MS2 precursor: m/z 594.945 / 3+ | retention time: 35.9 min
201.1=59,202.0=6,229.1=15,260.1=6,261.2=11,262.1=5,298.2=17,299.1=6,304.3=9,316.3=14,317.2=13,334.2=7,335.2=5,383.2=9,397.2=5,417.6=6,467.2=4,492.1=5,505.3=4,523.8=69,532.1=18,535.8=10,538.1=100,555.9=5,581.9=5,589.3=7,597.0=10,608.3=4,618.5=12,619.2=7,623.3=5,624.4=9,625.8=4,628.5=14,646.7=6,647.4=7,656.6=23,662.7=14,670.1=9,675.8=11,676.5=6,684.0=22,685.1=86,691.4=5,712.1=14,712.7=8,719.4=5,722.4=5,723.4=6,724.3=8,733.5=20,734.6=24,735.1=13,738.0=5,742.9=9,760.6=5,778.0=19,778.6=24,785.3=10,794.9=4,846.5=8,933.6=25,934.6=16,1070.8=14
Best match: DLSVGGPSHSLDAENER [99%]
Elemental formula: C72H115N23O30 | Intensity explained: 41% | Backbone bonds with an ion: 10 of 16 | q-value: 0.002 | Neutral mass: 1781.813 Da | Order not shown by the fragments: D1-L2, G6-S8, A13-N15, E16-R17
Labelled peaks: y13++ (685.1); a2 (201.1); y8 (933.6); y14++ (734.6); y12++ (656.6); y6 (733.5); y15++ (778.0); b3-H2O (298.2); y8 M+1 (934.6); b2 (229.1); y9 (1070.8); b3 (316.3); y5 (618.5); y9++ (535.8); y2 (304.3); y7 (846.5); precursor-H2O+++ (589.3)

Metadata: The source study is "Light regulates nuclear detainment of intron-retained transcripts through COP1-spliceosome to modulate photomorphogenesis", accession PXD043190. Sampled organism(s): Arabidopsis thaliana. Immunoprecipitation of tagged DCS proteins, on-bead Lys-C/trypsin digestion, StageTip cleanup; Easy-nLC 1200 with a 35 cm C18 column, 75 min gradient; Orbitrap Eclipse DDA with HCD fragmentation and ion-trap MS2. Proteins were proteolysed with trypsin. Fragmentation: HCD. MS2 resolution: low (0.5 m/z tolerance).